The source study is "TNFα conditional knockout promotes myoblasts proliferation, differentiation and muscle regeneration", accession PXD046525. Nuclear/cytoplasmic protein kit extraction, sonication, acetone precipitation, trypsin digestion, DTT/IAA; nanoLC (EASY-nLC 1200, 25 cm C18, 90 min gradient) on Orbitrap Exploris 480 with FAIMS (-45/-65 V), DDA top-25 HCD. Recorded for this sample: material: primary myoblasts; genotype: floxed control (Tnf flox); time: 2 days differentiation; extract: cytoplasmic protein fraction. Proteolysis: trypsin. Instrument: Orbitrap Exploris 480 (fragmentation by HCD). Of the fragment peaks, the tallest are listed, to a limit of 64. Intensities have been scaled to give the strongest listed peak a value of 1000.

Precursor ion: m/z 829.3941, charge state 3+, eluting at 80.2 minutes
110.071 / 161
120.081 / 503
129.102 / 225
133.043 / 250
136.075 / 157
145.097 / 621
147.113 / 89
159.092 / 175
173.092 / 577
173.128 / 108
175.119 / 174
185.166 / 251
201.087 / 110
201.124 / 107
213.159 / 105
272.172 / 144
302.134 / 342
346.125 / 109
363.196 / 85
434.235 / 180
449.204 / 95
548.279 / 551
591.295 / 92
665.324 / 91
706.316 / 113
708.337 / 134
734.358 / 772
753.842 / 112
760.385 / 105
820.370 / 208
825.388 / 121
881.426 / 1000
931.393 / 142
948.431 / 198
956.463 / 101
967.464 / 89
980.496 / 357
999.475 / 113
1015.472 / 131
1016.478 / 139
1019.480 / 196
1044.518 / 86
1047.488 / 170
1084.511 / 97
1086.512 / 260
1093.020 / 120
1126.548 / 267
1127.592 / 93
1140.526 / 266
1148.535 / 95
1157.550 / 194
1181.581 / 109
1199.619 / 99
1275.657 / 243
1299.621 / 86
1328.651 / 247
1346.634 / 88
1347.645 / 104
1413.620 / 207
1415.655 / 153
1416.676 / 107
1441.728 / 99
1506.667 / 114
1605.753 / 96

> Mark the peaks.
Imm-H at 110.071, Imm-F at 120.081, Imm-C(cam) at 133.043, a2 at 145.097, Imm-W at 159.092, b2 at 173.092, y1 at 175.119, int AE at 201.087, b3 at 302.134, y3 at 363.196, y4 at 434.235, b4 at 449.204, y5 at 548.279, y6 at 734.358, b13(2+) at 753.842, y7 at 881.426, b8-H2O at 956.463, y8 at 980.496, y17(2+) at 1019.480, y18-NH3(2+) at 1084.511, y18(2+) at 1093.020, y9 at 1140.526, y19-H2O(2+) at 1148.535, y19(2+) at 1157.550, b12 at 1346.634, b12 13C at 1347.645, y12 at 1413.620, b13 at 1506.667

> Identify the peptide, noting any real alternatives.
- TAEFFLQHVDSAC(cam)VFWNASTR (99%)

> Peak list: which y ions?
y1, y3, y4, y5, y6, y7, y8, y9, y12, y17, y18 and y19.